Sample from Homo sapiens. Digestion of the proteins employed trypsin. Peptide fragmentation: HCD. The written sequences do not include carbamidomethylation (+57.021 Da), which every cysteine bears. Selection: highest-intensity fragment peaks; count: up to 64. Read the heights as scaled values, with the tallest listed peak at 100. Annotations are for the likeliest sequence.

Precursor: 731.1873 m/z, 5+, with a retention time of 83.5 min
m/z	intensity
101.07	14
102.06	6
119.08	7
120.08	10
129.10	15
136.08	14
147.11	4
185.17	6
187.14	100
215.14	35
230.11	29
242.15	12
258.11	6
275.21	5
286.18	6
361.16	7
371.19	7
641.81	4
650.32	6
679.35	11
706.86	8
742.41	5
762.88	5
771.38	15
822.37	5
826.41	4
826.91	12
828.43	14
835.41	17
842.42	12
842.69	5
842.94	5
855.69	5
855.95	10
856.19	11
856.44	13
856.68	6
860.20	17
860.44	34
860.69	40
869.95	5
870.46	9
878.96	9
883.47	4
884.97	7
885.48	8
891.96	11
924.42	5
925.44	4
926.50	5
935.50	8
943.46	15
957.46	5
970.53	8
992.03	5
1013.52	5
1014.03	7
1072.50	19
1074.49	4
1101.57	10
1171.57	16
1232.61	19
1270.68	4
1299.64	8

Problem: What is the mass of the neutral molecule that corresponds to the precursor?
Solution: It comes to 3650.900 Da, via (m/z − 1.00728) × 5.

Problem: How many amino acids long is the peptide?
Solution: 33 residues in total.

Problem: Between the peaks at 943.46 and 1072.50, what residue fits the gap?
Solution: gap=129.04; residue=glutamate (E); residue mass=129.04

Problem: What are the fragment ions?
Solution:
* 147.11 = y1
* 275.21 = y2
* 679.35 = y6
* 842.42 = y7
* 943.46 = y8
* 1072.50 = y9
* 1299.64 = y11
* 650.32 = y11 2+
* 706.86 = y12 2+
* 771.38 = y13 2+
* 835.41 = y14 2+
* 891.96 = y15 2+
* 215.14 = b2
* 286.18 = b3
* 1270.68 = b12
* 878.96 = b17 2+
* 935.50 = b18 2+
* 129.10 = y1-H2O
* 925.44 = y8-H2O
* 641.81 = y11-NH3 2+
* 826.41 = y14-H2O 2+
* 826.91 = y14-NH3 2+
* 869.95 = b17-H2O 2+
* 870.46 = b17-NH3 2+
* 926.50 = b18-H2O 2+
* 187.14 = a2
* 230.11 = internal-AAS
* 242.15 = internal-LQ
* 258.11 = internal-EQ
* 371.19 = internal-LQE
* 101.07 = Q immonium
* 102.06 = E immonium
* 136.08 = Y immonium

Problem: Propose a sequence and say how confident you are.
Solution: TLATIKEQNGDVKEAASILQELQVETYGSMEKK
Estimated probability: 99%

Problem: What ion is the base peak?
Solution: The peak at m/z 187.14 is the ion a2, which here means the first 2 residues (TL), charge 1+, minus CO.